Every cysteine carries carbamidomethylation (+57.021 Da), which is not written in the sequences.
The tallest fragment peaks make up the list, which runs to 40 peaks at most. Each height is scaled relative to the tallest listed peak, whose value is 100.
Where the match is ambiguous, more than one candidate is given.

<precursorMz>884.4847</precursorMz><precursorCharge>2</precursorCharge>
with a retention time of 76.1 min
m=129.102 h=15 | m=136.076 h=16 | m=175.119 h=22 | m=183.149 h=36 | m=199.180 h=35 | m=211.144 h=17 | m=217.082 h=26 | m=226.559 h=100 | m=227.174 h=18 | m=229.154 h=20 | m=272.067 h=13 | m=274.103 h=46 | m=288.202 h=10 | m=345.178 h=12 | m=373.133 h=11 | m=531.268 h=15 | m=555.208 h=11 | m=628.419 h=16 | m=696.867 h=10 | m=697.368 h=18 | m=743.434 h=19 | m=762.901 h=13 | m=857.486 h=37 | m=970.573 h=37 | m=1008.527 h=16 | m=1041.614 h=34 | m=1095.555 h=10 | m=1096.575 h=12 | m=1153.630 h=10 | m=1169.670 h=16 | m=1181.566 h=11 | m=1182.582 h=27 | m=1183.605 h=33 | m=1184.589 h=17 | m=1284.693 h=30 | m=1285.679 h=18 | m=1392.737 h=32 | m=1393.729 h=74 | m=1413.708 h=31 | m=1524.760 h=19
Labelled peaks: y1 = 175.12; a2 = 199.18; b2 = 227.17; y2 = 288.20; QED internal = 373.13; y5 = 628.42; y6 = 743.43; y13-NH3++ = 762.90; y7 = 857.49; y8 = 970.57; y9 = 1041.61; y10 = 1169.67; y11 = 1284.69; y12 = 1413.71; y13-NH3 = 1524.76
Match: IIQEDQALNDNILLR
Reliability: very strong
Mods: none
Formula: C76H130N22O26
Monoisotopic mass: 1766.9527 Da
Matched intensity: 36%
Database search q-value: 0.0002
Precursor neutral mass: 1766.955 Da
Residues the ladder does not order: N11-L13

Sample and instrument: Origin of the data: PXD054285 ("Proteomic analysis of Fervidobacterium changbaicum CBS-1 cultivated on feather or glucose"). In terms of species, the sample is from Fervidobacterium changbaicum. The sample: strain: CBS-1; genome: CP026721. The digesting enzyme was trypsin. Instrument: Orbitrap Exploris 480.